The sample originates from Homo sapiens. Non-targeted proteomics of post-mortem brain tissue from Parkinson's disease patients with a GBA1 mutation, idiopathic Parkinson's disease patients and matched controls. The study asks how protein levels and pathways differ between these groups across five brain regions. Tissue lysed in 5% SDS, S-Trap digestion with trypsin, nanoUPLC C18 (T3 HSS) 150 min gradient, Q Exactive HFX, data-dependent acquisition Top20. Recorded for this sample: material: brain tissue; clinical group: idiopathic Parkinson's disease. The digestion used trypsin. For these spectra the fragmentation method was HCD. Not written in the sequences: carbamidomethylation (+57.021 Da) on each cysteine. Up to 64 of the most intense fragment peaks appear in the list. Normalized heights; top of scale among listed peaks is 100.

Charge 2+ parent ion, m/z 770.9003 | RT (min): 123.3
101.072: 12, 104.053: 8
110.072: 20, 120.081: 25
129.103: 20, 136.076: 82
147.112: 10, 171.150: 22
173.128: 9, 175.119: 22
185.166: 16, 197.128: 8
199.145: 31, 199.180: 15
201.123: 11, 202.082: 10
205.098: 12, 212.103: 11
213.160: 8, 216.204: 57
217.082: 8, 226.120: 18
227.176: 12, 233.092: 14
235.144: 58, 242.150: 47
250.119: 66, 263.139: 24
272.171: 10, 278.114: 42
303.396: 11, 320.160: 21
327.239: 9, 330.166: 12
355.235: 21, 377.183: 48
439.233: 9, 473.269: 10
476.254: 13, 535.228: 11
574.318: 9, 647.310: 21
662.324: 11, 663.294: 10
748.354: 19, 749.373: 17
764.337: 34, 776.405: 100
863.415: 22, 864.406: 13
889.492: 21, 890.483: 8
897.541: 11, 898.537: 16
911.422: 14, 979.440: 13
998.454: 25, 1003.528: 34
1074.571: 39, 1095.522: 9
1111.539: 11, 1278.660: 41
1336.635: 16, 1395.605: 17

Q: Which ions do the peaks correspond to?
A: 101.072 Q immonium, 120.081 F immonium, 136.076 Y immonium, 175.119 y1, 235.144 a2, 263.139 b2, 320.160 b3, 439.233 internal NLPN, 662.324 y5-NH3, 776.405 y6, 889.492 y7, 1003.528 y8, 1074.571 y9, 1278.660 y11

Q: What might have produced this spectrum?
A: YVGFANLPNQVYR
Confidence: high

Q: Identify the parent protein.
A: Septin-7 (SEPTIN7, Q16181), residues 30 to 42.